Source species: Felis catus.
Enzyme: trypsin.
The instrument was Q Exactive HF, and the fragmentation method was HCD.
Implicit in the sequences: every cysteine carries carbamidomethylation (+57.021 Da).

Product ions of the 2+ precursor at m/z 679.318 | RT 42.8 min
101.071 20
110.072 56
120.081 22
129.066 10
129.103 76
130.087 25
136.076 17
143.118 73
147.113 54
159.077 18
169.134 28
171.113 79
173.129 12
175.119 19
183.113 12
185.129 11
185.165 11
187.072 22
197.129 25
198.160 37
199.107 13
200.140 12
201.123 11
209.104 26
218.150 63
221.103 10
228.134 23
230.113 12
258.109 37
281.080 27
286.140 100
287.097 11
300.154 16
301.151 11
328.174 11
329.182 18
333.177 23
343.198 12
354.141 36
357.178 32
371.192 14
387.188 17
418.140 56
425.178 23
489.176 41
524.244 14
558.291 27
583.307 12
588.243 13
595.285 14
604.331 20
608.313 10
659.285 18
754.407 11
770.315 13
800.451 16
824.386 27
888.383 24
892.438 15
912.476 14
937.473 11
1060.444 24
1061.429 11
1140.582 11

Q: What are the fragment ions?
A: 281.080 [y2 +M[+15.9949]D] | 418.140 [y3 +H] | 489.176 [y4 +A] | 588.243 [y5 +V] | 659.285 [y6 +A] | 888.383 [y8 +TQ] | 171.113 [b2 +VA] | 286.140 [b3 +D] | 357.178 [b4 +A] | 354.141 [y3-CH4SO] | 425.178 [y4-CH4SO] | 524.244 [y5-CH4SO] | 595.285 [y6-CH4SO] | 770.315 [y7-NH3] | 824.386 [y8-CH4SO] | 937.473 [y9-CH4SO] | 143.118 [a2] | 329.182 [a4] | 258.109 [internal-ADA] | 300.154 [internal-DAL] | 301.151 [internal-TQA] | 343.198 [internal-LTQ] | 371.192 [internal-ADAL] | 101.071 [imm(Q)] | 110.072 [imm(H)]

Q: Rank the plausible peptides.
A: VADALTQAVAHM[+15.9949]D
ID confidence: confident, 99%
Could also be: none

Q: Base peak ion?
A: You are looking at b3 at m/z 286.140, which corresponds to the first 3 residues (VAD), charge 1+.

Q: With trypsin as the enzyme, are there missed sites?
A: No.